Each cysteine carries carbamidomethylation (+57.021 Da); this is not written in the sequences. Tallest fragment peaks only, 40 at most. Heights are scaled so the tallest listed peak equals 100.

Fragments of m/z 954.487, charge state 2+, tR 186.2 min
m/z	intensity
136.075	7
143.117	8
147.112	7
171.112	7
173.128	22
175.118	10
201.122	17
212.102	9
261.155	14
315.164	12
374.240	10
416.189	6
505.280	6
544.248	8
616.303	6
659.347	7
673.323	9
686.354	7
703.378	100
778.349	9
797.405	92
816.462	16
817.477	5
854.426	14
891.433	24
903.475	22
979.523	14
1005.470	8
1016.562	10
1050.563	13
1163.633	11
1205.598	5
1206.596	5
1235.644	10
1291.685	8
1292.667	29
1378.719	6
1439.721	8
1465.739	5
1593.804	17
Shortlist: {"TVNPGFGGQAYIPTMLNK": 0.99}
Modifications: none | Elemental formula: C86H134N22O25S | Theoretical neutral mass: 1906.9611 Da | Share of listed intensity explained: 77% | Cleavages seen: 13 of 17 | Observed mass: 1906.959 Da | Termini: one end was not made by the enzyme | Order not shown by the fragments: T1-V2, P4-G5, G8-Q9, P13-T14
Matched peaks:
136.075	7	imm(Y)
143.117	8	n/a
147.112	7	y1
171.112	7	n/a
173.128	22	a2
175.118	10	n/a
201.122	17	b2
212.102	9	internal NP
261.155	14	y2
315.164	12	b3
374.240	10	y3
416.189	6	internal NPGF
505.280	6	y4
544.248	8	internal PGFGGQ
616.303	6	b6
659.347	7	n/a
673.323	9	b7
686.354	7	y6-17
703.378	100	y6
778.349	9	n/a
797.405	92	y15^2
816.462	16	y7
817.477	5	n/a
854.426	14	y16^2
891.433	24	n/a
903.475	22	n/a
979.523	14	y8
1005.470	8	n/a
1016.562	10	n/a
1050.563	13	y9
1163.633	11	n/a
1205.598	5	b12
1206.596	5	b12 iso1
1235.644	10	y11
1291.685	8	n/a
1292.667	29	y12
1378.719	6	n/a
1439.721	8	y13
1465.739	5	n/a
1593.804	17	y15

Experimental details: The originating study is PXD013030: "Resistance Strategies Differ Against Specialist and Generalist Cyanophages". Protease for the digest: trypsin. The mass spectrometer used was Q Exactive, with HCD as the fragmentation method.